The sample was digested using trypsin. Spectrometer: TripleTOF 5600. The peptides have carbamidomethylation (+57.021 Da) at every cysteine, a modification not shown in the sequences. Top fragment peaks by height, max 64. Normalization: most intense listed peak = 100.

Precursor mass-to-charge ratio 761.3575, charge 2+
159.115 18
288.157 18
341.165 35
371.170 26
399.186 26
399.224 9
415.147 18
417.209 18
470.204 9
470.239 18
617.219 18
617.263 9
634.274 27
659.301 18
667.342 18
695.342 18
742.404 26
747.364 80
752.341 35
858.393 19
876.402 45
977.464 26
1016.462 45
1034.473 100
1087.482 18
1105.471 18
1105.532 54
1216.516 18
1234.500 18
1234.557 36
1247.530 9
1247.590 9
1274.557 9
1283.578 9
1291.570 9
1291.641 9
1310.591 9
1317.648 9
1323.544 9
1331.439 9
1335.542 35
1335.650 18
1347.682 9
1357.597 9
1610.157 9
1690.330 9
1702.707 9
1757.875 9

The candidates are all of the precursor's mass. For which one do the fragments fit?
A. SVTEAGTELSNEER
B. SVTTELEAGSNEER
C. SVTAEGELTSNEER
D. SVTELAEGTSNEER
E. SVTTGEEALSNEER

A. Matched b and y ions by option: 8 for A, 3 for B, 5 for C, 4 for D and 4 for E.

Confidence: confident, 99%
Peak annotations: [(159.115, "a2"), (288.157, "b3"), (399.186, "b4-18"), (617.263, "y5-17"), (634.274, "y5"), (659.301, "y12-18^2+"), (747.364, "y6"), (752.341, "p-18^2+"), (858.393, "y7-18"), (876.402, "y7"), (977.464, "y8"), (1016.462, "y9-18"), (1034.473, "y9"), (1087.482, "y10-18"), (1105.532, "y10"), (1234.557, "y11")]